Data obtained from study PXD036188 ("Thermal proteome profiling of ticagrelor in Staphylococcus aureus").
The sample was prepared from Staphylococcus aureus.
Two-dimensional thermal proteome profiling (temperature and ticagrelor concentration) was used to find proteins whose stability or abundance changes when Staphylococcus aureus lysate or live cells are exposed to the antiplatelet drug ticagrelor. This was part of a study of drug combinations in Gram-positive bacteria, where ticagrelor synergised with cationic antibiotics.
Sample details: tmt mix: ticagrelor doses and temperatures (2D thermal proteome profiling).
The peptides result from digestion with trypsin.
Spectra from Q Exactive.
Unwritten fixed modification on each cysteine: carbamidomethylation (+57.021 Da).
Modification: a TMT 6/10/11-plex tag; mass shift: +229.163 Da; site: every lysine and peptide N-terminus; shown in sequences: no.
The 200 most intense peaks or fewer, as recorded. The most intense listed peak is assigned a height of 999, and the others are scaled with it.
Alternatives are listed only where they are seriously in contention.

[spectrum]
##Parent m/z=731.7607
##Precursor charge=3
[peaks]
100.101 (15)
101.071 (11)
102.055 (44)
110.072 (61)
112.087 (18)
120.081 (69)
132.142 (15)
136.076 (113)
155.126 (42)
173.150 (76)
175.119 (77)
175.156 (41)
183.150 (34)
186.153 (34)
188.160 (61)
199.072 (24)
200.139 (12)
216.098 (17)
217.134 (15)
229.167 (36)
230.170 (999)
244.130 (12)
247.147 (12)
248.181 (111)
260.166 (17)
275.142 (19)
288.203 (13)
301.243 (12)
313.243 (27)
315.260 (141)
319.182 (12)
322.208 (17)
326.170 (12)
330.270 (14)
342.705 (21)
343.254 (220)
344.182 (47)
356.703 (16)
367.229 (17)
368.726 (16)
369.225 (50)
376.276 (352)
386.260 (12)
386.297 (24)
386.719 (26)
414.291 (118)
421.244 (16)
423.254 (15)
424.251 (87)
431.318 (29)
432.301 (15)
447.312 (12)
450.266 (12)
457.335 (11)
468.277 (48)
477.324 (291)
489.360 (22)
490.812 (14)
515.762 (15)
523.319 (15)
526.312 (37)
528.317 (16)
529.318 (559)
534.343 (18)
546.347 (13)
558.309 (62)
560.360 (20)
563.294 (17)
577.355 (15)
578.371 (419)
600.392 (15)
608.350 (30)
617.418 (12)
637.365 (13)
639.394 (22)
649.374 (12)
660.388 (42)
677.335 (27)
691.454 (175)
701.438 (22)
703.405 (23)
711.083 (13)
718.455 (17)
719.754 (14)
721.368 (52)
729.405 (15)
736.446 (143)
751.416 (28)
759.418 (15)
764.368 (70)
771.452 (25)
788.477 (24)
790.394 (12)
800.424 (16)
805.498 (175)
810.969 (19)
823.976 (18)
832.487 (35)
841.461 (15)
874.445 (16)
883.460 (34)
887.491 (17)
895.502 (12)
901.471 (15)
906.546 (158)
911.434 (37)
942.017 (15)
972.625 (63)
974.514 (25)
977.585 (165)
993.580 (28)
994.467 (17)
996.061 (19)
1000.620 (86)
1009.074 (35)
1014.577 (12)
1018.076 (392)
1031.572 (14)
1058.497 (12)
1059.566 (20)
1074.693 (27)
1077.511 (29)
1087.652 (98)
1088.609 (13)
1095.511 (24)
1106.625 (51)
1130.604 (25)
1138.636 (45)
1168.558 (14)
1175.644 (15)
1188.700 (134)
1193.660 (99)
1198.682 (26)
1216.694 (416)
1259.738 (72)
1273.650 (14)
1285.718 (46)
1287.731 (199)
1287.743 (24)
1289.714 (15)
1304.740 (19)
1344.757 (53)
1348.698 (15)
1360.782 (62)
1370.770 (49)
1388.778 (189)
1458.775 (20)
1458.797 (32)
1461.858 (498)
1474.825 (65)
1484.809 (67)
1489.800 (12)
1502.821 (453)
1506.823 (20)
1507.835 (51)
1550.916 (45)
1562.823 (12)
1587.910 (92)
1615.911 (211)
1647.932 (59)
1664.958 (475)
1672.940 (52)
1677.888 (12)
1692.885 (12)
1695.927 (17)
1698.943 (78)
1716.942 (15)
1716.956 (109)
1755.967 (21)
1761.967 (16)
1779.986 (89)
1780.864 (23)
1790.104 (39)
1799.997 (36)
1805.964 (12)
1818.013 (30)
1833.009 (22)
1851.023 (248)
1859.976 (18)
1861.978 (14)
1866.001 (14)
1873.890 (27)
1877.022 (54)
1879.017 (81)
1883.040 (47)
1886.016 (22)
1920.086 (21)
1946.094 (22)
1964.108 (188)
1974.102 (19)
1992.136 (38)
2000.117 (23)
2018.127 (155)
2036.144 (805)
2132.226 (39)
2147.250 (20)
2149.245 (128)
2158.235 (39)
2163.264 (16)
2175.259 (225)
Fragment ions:
  376.28 y1
  477.32 y2
  578.37 y3
  691.45 y4
  805.50 y5
  906.55 y6
  977.59 y7
  1106.63 y8
  1193.66 y9
  1550.92 y10
  1664.96 y11
  1779.99 y12
  1851.02 y13
  343.25 b1
  414.29 b2
  529.32 b3
  1000.62 b5
  1087.65 b6
  1216.69 b7
  1287.73 b8
  1388.78 b9
  1502.82 b10
  1615.91 b11
  1716.96 b12
  1818.01 b13
  560.36 y3-H2O
  788.48 y5-NH3
  1088.61 y8-H2O
  1175.64 y9-H2O
  1647.93 y11-NH3
  823.98 y11-H2O²⁺
  1761.97 y12-H2O
  1833.01 y13-H2O
  1198.68 b7-H2O
  1370.77 b9-H2O
  1484.81 b10-H2O
  1698.94 b12-H2O
  1800.00 b13-H2O
  315.26 a1
  386.30 a2
  972.63 a5
  1188.70 a7
  1259.74 a8
  1360.78 a9
  1474.83 a10
  1587.91 a11
  216.10 int TN
  102.06 immonium E
  230.17 cleaved tag
Rank 1: LADNKSEATNLTTK, 0.99
Molecular formula: C86[13C]12H168N21[15N]3O31 | Precursor error: -0.8 ppm | Intensity explained: 54% | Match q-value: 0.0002